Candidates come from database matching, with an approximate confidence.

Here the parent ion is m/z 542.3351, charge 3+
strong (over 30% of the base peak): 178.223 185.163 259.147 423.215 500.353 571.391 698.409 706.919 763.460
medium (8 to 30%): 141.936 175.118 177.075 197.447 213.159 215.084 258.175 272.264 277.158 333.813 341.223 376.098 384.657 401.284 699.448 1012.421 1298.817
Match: VLARLPFEQAVLLR, very high, 99%
Mass error: +0.6 ppm
Share of listed intensity explained: 48%
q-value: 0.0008
Residues whose order the peaks leave open: A3-E8
Peak labels:
* 706.919 = y12^2+
* 763.460 = y13^2+
* 698.409 = y12-17^2+
* 500.353 = y4
* 571.391 = y5
* 185.163 = a2
* 699.448 = y6
* 175.118 = y1
* 213.159 = b2
* 401.284 = y3

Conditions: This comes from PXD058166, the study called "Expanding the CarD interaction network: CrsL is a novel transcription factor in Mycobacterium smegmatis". Organism: Mycolicibacterium smegmatis. Anti-FLAG M2 resin immunoprecipitation from lysates, elution with 3x FLAG peptide, tryptic digestion; nanoLC on Acclaim PepMap100 50 cm column coupled to Orbitrap Fusion Lumos, label-free. Enzyme: trypsin. Mass spectrometer Orbitrap Fusion Lumos, fragmentation HCD.